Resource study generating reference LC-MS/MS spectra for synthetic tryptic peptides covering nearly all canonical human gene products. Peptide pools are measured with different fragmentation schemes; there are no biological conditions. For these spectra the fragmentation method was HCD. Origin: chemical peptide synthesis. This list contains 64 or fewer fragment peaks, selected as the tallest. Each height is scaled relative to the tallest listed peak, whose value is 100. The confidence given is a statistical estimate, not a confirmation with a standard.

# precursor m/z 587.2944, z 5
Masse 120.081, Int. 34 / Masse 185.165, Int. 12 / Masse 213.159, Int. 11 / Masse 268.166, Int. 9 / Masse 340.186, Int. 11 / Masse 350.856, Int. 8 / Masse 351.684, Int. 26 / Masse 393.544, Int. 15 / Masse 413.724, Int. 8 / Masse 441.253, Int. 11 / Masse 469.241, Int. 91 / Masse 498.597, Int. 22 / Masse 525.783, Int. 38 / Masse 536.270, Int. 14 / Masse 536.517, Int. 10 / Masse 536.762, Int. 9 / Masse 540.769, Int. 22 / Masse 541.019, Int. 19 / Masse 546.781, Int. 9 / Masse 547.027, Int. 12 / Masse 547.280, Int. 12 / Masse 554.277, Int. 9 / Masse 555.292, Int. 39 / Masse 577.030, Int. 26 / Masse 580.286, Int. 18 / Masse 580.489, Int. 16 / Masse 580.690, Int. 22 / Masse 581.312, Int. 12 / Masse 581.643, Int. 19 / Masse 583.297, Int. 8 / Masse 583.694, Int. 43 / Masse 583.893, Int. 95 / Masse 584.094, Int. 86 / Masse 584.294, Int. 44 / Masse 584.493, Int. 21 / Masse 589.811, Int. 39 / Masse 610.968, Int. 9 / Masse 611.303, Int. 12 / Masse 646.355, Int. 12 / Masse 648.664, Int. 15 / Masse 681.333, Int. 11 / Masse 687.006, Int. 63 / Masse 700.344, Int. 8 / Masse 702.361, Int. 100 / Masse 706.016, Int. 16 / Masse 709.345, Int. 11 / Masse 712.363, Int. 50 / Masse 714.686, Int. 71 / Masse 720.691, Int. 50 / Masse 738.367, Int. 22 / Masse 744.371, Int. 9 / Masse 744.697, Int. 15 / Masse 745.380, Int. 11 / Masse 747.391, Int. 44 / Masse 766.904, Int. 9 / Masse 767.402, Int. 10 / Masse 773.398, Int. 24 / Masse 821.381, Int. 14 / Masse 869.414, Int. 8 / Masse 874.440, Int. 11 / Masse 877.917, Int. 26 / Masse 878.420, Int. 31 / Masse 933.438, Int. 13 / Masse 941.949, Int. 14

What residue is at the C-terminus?
Lysine, i.e. K.

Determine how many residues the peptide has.
Peptide length = 24 residues.

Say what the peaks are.
mz,ion
702.361,y5
583.893,parent-NH3^5
469.241,b8^2
584.094,parent-NH3^5 M+1
687.006,b17^3
720.691,b18^3
584.294,parent-NH3^5 M+2
583.694,parent-H2O^5
555.292,y4
589.811,b10^2
525.783,b9^2
120.081,imm. F
878.420,y14^2 M+1
877.917,y14^2
351.684,y5^2
773.398,y6
584.493,parent-NH3^5 M+3
648.664,b16^3
393.544,b10^3
821.381,y13^2
941.949,y15^2
933.438,y15-NH3^2
646.355,b11^2
611.303,b15^3 M+1
874.440,y7
441.253,y3
767.402,b13^2
744.371,b19^3
610.968,b15^3
869.414,y14-NH3^2
350.856,b9^3

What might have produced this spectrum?
HIHHLGNQLQLNQHC(+57.02)LDTAFNFFK
Assignment confidence: 99%

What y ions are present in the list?
y3, y4, y5, y6, y7, y13, y14 and y15.